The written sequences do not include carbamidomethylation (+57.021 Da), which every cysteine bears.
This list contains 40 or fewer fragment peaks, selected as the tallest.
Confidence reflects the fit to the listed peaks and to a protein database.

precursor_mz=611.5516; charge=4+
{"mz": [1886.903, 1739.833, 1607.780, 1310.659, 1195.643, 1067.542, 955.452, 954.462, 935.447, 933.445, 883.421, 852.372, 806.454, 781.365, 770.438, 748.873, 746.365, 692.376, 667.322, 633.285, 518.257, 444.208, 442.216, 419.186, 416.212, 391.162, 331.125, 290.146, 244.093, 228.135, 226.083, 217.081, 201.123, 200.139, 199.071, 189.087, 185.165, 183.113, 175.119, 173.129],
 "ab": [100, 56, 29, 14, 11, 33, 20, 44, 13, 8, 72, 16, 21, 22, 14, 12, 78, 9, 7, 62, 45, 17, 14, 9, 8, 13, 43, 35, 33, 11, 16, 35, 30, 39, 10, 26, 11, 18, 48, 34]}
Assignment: ISENIFDQWDKLAHLDVEDR
Estimated probability: 0.99
PTMs: none
Monoisotopic mass: 2442.1816 Da
Share of listed intensity explained: 89%
Backbone bonds with an ion: 16 of 19
Source protein: Phenylalanine ammonia-lyase (SMACR_05651, A0A8S8ZFE3)
Location: 580-599
Fragment ions: 175.12 y1, 290.15 y2, 419.19 y3, 518.26 y4, 633.29 y5, 746.37 y6, 883.42 y7, 442.22 y7++, 954.46 y8, 1067.54 y9, 1195.64 y10, 1310.66 y11, 748.87 y12++, 1739.83 y14, 1886.90 y15, 201.12 b2, 444.21 b4, 1607.78 y13-NH3, 935.45 y15-NH3++, 183.11 b2-H2O, 173.13 a2, 416.21 a4, 189.09 int. SE-CO, 199.07 int. SE-H2O, 200.14 int. NI-CO, 217.08 int. SE, 226.08 int. EN-H2O, 228.14 int. NI, 244.09 int. EN, 331.13 int. SEN, 391.16 int. FDQ

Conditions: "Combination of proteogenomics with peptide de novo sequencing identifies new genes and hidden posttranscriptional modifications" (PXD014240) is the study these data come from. The sample was prepared from Sordaria macrospora. Digested with trypsin.